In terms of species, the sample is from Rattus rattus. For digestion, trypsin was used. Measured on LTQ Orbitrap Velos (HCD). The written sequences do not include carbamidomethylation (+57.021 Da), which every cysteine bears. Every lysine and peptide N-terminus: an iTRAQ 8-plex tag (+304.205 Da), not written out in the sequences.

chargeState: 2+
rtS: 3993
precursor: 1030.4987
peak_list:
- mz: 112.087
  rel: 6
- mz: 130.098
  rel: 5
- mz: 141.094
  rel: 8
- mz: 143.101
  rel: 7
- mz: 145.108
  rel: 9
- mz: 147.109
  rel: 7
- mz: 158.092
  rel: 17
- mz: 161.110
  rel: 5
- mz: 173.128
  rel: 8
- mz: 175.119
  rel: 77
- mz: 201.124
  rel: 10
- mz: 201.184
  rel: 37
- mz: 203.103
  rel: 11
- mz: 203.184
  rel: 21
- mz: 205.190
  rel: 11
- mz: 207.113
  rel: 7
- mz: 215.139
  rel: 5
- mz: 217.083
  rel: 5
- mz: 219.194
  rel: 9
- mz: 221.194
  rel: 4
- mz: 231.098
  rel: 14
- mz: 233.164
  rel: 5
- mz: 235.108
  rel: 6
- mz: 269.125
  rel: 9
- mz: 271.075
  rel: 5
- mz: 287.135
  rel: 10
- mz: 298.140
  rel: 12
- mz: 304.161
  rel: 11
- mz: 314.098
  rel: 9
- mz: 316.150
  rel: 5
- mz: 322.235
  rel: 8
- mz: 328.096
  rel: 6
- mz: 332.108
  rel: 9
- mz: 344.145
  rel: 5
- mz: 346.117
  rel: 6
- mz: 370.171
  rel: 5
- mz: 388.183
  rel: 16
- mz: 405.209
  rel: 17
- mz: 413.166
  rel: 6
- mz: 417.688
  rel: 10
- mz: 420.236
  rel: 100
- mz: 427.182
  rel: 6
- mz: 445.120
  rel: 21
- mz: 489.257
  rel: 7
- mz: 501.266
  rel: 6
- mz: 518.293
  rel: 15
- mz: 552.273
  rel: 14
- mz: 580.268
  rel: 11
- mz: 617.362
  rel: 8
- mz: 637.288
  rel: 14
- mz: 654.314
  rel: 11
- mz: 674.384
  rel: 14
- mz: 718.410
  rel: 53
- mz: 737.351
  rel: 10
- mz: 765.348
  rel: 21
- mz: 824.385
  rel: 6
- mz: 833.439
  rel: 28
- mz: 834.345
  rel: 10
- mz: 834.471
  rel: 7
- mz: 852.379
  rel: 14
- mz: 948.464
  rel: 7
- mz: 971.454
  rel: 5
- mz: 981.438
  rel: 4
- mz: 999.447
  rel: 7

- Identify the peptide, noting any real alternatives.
  DCGQSFLDDTVITER (confident, 99%)

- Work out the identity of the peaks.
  {"112.087": "imm. R-NH3", "158.092": "y(1)-NH3", "173.128": "internal TV-CO", "175.119": "y(1)", "201.124": "internal TV", "203.103": "internal TE-CO", "207.113": "internal SF-CO", "215.139": "internal IT", "217.083": "internal DT", "231.098": "internal TE", "235.108": "internal SF", "287.135": "y(2)-NH3", "298.140": "internal DTV-H2O", "304.161": "y(2)", "314.098": "internal DDT-H2O", "316.150": "internal DTV", "332.108": "internal DDT", "344.145": "internal LDD", "346.117": "internal CGQ", "388.183": "y(3)-NH3", "405.209": "y(3)", "420.236": "b(1)", "501.266": "y(4)-NH3", "518.293": "y(4)", "552.273": "a(2)", "580.268": "b(2)", "617.362": "y(5)", "637.288": "b(3)", "718.410": "y(6)", "737.351": "a(4)", "765.348": "b(4)", "824.385": "a(5)", "833.439": "y(7)", "852.379": "b(5)", "948.464": "y(8)", "971.454": "a(6)", "981.438": "b(6)-H2O", "999.447": "b(6)"}

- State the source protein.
  Paternally-expressed gene 3 protein (Peg3, A0A8I5Y6D0, Rattus norvegicus), residues 1410 to 1424.

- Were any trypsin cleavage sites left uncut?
  Zero.